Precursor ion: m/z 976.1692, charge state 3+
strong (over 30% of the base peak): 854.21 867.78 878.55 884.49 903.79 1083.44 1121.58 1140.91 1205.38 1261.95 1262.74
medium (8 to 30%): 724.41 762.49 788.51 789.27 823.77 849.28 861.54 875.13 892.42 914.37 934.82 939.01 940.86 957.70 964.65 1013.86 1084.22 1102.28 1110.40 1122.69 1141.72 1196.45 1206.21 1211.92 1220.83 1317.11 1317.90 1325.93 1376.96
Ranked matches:
1. LYQLEDPLSGILDRDDIFVYEVTGR (prob. 0.90)
Elemental formula: C132H204N32O43; Calculated monoisotopic mass: 2925.4760 Da; Mass error: +3.3 ppm; Share of listed intensity explained: 46%; Bond coverage: 8 of 24; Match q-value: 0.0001; Protein: Ubiquitin carboxyl-terminal hydrolase 11 (Usp11, Q99K46)
Annotation: [(1083.44, "y9 or y19++"), (1205.38, "y21++"), (1261.95, "y22++"), (1140.91, "y20++"), (884.49, "y23+++"), (1325.93, "y23++"), (724.41, "y6"), (1102.28, "b19++"), (1376.96, "b24++"), (934.82, "y16++"), (762.49, "b6")]

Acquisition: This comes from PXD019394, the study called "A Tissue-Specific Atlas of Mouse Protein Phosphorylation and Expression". The biological source of the sample is Mus musculus. Sample details: run type: fraction series; material: brain; extract: whole proteome, in-gel tryptic digest; fraction: 5. The digestion used trypsin. Run on LTQ Orbitrap, fragmented with CID. Fragments were measured at unit resolution, so match them within 0.5 m/z.